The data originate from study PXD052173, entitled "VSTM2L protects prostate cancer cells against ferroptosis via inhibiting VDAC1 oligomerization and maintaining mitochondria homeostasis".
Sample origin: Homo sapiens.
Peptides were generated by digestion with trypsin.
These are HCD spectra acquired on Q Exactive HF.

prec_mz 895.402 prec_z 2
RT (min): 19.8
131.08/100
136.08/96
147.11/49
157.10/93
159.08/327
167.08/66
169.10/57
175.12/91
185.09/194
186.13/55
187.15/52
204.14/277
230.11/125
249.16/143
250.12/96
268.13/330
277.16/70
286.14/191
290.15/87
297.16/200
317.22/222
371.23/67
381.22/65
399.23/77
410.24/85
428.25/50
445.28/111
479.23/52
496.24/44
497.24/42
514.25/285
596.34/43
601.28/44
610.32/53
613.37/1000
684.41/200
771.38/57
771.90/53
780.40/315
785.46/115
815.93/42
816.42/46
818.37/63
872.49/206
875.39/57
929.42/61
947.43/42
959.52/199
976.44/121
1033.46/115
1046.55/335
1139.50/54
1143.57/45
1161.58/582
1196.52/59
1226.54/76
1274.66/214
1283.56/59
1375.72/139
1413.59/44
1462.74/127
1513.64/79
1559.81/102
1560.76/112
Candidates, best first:
1) YLTESYGTGQDID[Carbamidomethyl]DR	0.20
2) YLTESYGTGQD[Carbamidomethyl]IDDR	0.20
Positional isomers that this scan does not fully resolve.
Marked peaks (best match): 136.08 Y immonium, 175.12 y1, 249.16 a2, 277.16 b2, 290.15 y2, 818.37 y6, 875.39 y7, 976.44 y8, 1033.46 y9, 1196.52 y10, 1283.56 y11, 1513.64 y13